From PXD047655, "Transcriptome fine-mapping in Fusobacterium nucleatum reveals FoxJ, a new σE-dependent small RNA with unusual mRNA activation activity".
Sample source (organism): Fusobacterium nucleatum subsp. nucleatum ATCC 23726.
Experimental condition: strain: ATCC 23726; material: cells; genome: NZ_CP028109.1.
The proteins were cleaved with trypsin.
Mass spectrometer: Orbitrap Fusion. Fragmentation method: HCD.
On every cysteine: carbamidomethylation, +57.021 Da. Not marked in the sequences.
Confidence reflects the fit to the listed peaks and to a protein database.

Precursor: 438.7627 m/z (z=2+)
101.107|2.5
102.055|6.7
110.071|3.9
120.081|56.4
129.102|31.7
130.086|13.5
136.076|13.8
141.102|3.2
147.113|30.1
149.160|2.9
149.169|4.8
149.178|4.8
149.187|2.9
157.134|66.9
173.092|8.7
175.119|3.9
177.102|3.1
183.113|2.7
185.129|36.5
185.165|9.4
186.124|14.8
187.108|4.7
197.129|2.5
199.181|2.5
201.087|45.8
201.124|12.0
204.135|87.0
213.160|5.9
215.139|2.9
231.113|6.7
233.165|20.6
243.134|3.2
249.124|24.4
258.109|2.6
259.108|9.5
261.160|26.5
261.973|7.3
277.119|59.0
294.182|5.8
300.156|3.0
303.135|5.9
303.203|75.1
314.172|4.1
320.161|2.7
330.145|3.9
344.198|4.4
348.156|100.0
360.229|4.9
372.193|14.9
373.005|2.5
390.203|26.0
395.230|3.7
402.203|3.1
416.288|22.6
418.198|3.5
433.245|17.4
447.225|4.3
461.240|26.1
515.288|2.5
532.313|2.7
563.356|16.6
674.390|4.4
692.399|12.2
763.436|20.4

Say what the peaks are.
147.113 y1+ +K; 204.135 y2+ +G; 303.203 y3+ +V; 416.288 y4+ +L; 563.356 y5+ +F; 692.399 y6+ +E; 763.436 y7+ +A; 185.129 b2+ +IA; 314.172 b3+ +E; 461.240 b4+ +F; 129.102 y1-H2O+; 130.086 y1-NH3+; 186.124 y2-H2O+; 187.108 y2-NH3+; 674.390 y6-H2O+; 157.134 a2+; 433.245 a4+; 173.092 int. AE-CO; 185.165 int. LV-CO; 201.087 int. AE; 213.160 int. LV; 233.165 int. FL-CO; 249.124 int. EF-CO; 259.108 int. EF-H2O; 261.160 int. FL; 277.119 int. EF; 330.145 int. AEF-H2O; 348.156 int. AEF; 360.229 int. FLV; 372.193 int. EFL-H2O; 390.203 int. EFL; 101.107 imm. K; 102.055 imm. E; 120.081 imm. F

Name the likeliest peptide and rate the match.
1) IAEFLVGK (99%)

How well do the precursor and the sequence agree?
The calculated value is m/z 438.7631, and the resulting error is -0.9 ppm.

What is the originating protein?
Glycine--tRNA ligase beta subunit (glyS, Q8RH44), residues 363 to 370.

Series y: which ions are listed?
y1, y2, y3, y4, y5, y6 and y7.

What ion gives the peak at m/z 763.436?
What appears at m/z 763.436 is y7+, namely the last 7 residues (AEFLVGK), charge 1+.